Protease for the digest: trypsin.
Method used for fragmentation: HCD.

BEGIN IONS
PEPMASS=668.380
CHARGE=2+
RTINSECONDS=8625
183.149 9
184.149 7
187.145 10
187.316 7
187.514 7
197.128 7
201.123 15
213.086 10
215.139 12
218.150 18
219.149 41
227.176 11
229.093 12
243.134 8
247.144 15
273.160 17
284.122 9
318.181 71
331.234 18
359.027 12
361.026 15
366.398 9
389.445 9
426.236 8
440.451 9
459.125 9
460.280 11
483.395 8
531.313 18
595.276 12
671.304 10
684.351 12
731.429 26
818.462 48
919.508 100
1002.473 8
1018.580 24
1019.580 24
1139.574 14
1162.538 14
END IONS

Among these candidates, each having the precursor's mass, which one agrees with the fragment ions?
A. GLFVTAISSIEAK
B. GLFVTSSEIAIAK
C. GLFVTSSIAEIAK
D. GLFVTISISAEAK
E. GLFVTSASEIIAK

Candidate C. Count the b and y ions that match: 6 for A, 7 for B, 9 for C, 5 for D and 7 for E.

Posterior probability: 0.99
Peaks accounted for: 201.123 [y2-NH3+], 215.139 [internal EI-CO], 218.150 [y2+], 219.149 [internal FV-CO], 243.134 [internal EI], 247.144 [internal FV], 318.181 [b3+], 331.234 [y3+], 460.280 [y4+], 531.313 [y5+], 731.429 [y7+], 818.462 [y8+], 919.508 [y9+], 1018.580 [y10+], 1019.580 [y10+ 13C]